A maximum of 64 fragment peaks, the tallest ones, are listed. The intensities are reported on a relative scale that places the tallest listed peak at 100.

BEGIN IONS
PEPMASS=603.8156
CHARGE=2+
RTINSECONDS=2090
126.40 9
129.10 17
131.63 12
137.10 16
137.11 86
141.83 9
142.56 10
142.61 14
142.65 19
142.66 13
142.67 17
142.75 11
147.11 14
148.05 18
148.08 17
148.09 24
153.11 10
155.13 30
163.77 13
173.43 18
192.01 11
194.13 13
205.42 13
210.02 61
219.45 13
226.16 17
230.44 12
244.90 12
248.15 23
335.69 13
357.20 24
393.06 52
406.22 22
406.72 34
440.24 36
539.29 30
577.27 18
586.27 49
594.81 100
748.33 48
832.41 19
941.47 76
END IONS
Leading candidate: EK[+8.0142]GK[+8.0142]FEDMAK[+8.0142], 99%
Calculated monoisotopic mass: 1205.6177 Da; Precursor mass error: -0.8 ppm; Bonds covered: 6 of 9; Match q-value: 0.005; Observed mass: 1205.617 Da; Order not shown by the fragments: G3-K4, F5-D7
Assignments: 137.11 is y1-H2O, 155.13 is y1, 226.16 is y2, 248.15 is b2-H2O, 357.20 is y3, 539.29 is y9++, 594.81 is prec-H2O++, 748.33 is y6, 832.41 is b7-H2O, 941.47 is y8

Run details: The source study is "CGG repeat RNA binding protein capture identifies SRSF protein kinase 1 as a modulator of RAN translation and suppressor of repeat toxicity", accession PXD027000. The sample is from Homo sapiens. The proteins had been digested by trypsin. Note that the data were acquired on Orbitrap Fusion with HCD fragmentation.